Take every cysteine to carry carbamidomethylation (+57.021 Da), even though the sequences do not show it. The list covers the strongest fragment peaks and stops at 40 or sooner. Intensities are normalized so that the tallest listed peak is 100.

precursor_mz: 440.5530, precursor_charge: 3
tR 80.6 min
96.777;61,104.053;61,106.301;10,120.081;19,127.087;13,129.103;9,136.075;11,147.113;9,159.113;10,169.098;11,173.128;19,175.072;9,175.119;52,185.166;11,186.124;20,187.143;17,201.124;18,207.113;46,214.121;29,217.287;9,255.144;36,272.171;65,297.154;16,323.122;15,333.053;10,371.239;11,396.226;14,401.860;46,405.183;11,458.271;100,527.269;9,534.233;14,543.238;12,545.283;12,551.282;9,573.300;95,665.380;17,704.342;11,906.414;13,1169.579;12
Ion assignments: 175.119 = y1, 272.171 = y2, 371.239 = y3, 186.124 = y3++, 458.271 = y4, 573.300 = y5, 704.342 = y6, 906.414 = y8, 214.121 = b2, 545.283 = b5, 255.144 = y2-NH3, 297.154 = b3-H2O, 396.226 = b4-H2O, 527.269 = b5-H2O, 173.128 = VT-CO internal, 201.124 = VT internal, 104.053 = M immonium
Candidate: NVTVMAMDSVPR
Estimated confidence: confident, 99%
Calculated mass: 1318.6373 Da | Precursor mass error: -0.1 ppm | Intensity explained: 60% | Backbone bonds with an ion: 9 of 11 | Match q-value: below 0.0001 | Protein: NAD(P) transhydrogenase subunit alpha (pntA, P07001) | Location: 109-120 | Organism: Escherichia coli | Observed mass: 1318.637 Da | Order not fixed by the main ion series: N1-V2, T3-V4

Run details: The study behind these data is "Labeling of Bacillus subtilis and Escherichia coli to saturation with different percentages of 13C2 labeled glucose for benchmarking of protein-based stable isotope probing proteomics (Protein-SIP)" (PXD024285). Species in the dataset: Escherichia coli and Bacillus subtilis subsp. subtilis 6051-HGW. Proteolysis was carried out with trypsin. Peptides were fragmented with HCD and the spectra were recorded on Q Exactive Plus.